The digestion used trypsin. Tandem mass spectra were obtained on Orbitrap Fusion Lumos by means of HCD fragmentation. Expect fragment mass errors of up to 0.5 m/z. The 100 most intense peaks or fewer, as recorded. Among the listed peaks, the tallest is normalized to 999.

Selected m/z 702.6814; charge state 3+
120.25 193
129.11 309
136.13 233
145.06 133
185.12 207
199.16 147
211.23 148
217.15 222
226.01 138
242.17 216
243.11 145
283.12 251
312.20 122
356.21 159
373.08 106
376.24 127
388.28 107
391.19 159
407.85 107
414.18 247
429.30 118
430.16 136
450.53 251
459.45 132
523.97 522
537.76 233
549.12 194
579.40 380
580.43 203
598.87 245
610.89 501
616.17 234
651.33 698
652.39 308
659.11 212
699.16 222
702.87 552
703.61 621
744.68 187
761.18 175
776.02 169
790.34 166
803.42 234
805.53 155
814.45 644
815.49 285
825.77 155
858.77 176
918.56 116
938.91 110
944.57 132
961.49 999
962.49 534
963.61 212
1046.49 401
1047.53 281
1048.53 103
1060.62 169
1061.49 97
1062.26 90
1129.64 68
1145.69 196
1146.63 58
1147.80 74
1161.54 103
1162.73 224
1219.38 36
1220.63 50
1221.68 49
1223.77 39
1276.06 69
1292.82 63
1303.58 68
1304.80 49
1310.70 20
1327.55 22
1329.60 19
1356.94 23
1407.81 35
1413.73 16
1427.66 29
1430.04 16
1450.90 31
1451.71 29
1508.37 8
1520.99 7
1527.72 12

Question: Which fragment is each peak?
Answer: immonium Y = 136.13; y6^2+ = 407.85; b4-NH3 = 414.18; b8^2+ = 459.45; b9^2+ = 523.97; y5 = 651.33; y12^2+ = 790.34; b7 = 803.42; y6 = 814.45; y6 isotope = 815.49; y15^2+ = 938.91; y7 = 961.49; y7 isotope = 962.49; b9 = 1046.49; b9 isotope = 1047.53; y8 = 1060.62; y8 isotope = 1061.49; b10 = 1145.69; b10 isotope = 1146.63; b11 = 1292.82; y10 = 1303.58; a12 = 1427.66; y11 = 1450.90; y11 isotope = 1451.71

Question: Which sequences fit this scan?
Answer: KTSNPQFNEVFYFEVTR [99%]

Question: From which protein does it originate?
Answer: Ras GTPase-activating protein 2 (Rasa2, P58069), residues 214 to 230.

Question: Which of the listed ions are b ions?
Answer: b7, b8, b9, b10 and b11.